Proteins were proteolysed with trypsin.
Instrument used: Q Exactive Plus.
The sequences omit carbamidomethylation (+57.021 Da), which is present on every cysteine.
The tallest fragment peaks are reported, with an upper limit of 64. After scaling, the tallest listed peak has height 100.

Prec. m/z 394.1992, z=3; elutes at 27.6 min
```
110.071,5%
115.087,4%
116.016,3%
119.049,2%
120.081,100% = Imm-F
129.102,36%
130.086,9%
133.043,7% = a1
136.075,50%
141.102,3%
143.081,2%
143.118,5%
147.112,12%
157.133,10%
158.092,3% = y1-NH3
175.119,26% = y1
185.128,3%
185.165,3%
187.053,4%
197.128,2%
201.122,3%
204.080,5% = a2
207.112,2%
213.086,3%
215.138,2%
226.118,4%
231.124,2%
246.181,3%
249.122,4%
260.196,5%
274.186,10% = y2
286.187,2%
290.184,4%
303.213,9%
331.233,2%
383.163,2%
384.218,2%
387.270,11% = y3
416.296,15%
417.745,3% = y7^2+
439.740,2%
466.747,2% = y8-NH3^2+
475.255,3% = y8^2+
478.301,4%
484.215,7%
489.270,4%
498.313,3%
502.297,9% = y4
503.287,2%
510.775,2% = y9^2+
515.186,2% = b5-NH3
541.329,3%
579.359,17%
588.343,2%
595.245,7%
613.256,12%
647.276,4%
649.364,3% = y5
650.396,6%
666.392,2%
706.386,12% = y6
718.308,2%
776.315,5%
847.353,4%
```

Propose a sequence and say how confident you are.
CADKGFDLVR, very strong

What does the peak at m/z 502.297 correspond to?
m/z 502.297 is due to y4, that is, the last 4 residues (DLVR), charge 1+.

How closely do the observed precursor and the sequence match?
We calculate m/z 394.1975, so the error is +4.3 ppm.

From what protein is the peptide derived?
4-hydroxy-3-methylbut-2-en-1-yl diphosphate synthase (ferredoxin), chloroplastic (HDS, B6DX96), residues 122 to 131; the same sequence is also encoded elsewhere (other genes: 1).